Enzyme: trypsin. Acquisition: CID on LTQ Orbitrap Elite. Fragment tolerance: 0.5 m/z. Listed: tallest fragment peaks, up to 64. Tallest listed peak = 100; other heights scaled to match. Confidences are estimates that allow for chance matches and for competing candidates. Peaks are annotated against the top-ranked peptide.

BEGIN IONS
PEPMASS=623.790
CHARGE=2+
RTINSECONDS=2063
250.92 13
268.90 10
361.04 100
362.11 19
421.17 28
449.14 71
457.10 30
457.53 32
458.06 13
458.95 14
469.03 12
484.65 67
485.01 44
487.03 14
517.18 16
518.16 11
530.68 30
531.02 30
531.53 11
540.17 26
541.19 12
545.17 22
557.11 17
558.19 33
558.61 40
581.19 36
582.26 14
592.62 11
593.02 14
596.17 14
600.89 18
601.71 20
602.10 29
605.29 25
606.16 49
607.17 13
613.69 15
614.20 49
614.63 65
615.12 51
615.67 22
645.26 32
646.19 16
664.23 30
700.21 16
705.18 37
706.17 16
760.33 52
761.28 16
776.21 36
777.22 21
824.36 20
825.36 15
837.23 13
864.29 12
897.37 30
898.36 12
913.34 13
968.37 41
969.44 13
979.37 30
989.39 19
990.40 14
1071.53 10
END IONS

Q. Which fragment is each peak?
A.
y4 517.18
y5 +Q 645.26
y6 +D 760.33
y7 +H 897.37
y7++ 449.14
y8 +A 968.37
y8++ 484.65
y9++ +F 558.19
b5 602.10
b4-H2O 469.03
p-H2O++ 614.63
y5 isotope 646.19
y6 isotope 761.28
y7 isotope 898.36
y8 isotope 969.44

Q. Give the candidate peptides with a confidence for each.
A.
  MFAHDQGWVR 99%

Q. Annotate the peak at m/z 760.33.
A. The peak at m/z 760.33 belongs to y6, i.e. the last 6 residues (DQGWVR), charge 1+.